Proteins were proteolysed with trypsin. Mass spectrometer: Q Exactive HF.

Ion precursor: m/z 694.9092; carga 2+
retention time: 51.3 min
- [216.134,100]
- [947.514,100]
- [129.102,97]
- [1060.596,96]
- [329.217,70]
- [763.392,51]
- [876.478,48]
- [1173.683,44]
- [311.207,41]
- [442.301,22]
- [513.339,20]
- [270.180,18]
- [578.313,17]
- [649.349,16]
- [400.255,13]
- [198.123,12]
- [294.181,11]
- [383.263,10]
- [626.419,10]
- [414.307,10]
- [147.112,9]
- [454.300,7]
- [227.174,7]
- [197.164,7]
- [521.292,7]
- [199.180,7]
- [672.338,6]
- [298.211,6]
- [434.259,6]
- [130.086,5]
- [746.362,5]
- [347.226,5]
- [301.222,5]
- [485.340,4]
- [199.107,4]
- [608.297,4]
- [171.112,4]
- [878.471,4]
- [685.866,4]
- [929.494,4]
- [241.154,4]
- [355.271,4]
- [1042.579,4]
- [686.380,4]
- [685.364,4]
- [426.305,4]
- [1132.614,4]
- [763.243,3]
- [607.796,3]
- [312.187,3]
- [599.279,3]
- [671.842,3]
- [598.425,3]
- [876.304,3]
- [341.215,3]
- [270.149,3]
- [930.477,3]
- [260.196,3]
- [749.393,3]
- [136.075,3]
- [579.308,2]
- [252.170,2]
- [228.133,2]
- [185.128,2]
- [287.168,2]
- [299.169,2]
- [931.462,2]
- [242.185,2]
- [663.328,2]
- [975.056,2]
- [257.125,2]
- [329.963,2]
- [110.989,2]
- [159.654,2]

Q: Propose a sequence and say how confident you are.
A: {"SKIIAINAGSSSLK": 0.99}

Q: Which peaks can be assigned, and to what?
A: y(1)-H2O at 129.10 | y(1)-NH3 at 130.09 | y(1) at 147.11 | int(IA) at 185.13 | b(2)-H2O at 198.12 | b(2)-NH3 at 199.11 | int(II-CO) at 199.18 | b(2) at 216.13 | int(II) at 227.17 | int(IN) at 228.13 | y(2)-H2O at 242.19 | y(2) at 260.20 | int(IIA) at 298.21 | int(AIN) at 299.17 | a(3) at 301.22 | b(3)-H2O at 311.21 | b(3)-NH3 at 312.19 | b(3) at 329.22 | y(3) at 347.23 | int(KII) at 355.27 | a(4) at 414.31 | int(KIIA) at 426.31 | y(4) at 434.26 | b(4) at 442.30 | a(5) at 485.34 | b(5) at 513.34 | y(5) at 521.29 | y(6) at 578.31 | a(6) at 598.43 | b(6) at 626.42 | y(7) at 649.35 | y(8)-NH3 at 746.36 | y(8) at 763.39 | y(9) at 876.48 | y(10)-H2O at 929.49 | y(10)-NH3 at 930.48 | y(10) at 947.51 | b(11) at 1042.58 | y(11) at 1060.60 | y(12) at 1173.68

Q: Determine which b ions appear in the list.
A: b2, b3, b4, b5, b6 and b11.

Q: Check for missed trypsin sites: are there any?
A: 1, namely after K2.

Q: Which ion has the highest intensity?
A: Identity of m/z 216.134: b(2) - the first 2 residues (SK), charge 1+.

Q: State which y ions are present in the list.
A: y1, y2, y3, y4, y5, y6, y7, y8, y9, y10, y11 and y12.